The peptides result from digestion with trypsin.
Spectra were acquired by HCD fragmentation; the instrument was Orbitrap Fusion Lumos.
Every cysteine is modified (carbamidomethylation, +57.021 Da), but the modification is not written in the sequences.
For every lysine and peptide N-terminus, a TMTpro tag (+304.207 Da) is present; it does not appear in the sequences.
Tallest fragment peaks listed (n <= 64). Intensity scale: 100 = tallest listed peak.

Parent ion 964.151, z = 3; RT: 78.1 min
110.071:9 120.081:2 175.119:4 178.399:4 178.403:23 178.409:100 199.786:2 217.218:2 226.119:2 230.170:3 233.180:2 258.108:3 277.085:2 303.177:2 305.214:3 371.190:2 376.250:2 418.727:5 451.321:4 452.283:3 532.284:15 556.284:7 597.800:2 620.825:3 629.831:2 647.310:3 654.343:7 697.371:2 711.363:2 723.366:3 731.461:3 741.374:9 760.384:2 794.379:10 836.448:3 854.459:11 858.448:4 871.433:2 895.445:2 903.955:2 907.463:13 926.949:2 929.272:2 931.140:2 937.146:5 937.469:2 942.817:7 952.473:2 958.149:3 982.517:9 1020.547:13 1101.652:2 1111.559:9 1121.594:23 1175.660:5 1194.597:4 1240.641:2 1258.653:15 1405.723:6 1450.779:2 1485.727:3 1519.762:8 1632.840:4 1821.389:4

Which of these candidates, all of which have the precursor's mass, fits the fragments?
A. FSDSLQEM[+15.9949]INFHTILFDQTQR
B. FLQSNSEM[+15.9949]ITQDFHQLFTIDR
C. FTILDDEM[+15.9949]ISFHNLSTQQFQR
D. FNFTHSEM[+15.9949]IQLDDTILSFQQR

FSDSLQEM[+15.9949]INFHTILFDQTQR, option A. Count of matched b and y ions: 21 for A, 2 for B, 7 for C and 4 for D.

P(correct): 99%
Explained peaks:
110.071  immonium H
120.081  immonium F
175.119  y1
258.108  internal QE
277.085  internal EM[+15.9949]
303.177  y2
305.214  tag ion
371.190  internal LQE
452.283  b1
532.284  y4
620.825  y10-H2O++
629.831  y10++
647.310  y5
654.343  b3
723.366  b4-H2O
741.374  b4
760.384  y12++
794.379  y6
836.448  b5-H2O
854.459  b5
907.463  y7
926.949  b13-H2O++
942.817  parent-CH4SO+++
958.149  parent-H2O+++
982.517  b6
1020.547  y8
1111.559  b7
1121.594  y9
1194.597  b8-CH4SO
1240.641  y10-H2O
1258.653  y10
1405.723  y11
1485.727  b10
1519.762  y12
1632.840  y13